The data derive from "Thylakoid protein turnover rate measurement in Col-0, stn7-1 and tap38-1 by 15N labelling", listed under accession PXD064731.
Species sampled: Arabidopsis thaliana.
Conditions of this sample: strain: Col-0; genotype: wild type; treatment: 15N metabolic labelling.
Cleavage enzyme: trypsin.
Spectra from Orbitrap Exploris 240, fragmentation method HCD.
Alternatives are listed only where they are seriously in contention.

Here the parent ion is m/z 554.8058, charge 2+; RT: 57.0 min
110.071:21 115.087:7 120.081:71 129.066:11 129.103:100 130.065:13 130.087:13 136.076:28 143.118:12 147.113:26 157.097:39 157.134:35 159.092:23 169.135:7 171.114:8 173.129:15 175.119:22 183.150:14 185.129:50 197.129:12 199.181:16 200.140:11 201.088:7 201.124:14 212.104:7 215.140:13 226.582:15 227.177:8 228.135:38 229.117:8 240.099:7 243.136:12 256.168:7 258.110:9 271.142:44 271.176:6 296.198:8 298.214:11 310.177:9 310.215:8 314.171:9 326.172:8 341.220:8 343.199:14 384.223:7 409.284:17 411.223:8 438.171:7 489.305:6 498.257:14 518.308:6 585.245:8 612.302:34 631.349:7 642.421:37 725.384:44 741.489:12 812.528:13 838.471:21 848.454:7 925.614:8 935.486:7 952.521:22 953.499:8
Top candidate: [Carbamyl]-LNLINSTYK
Assignment confidence: highly likely
Formula: C49H81N13O16 | Monoisotopic mass: 1107.5924 Da | Precursor error: +4.2 ppm | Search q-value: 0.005 | Protein's organism: Arabidopsis thaliana | Observed mass: 1107.597 Da | Residues whose order the peaks leave open: none
Peak annotations:
a1	129.10
y1-NH3	130.09
immonium Y	136.08
y1	147.11
b1	157.10
b2	271.14
y2	310.18
NLI internal	341.22
b3	384.22
y3	411.22
y4	498.26
y5	612.30
y6	725.38
y7	838.47
y8-NH3	935.49
y8	952.52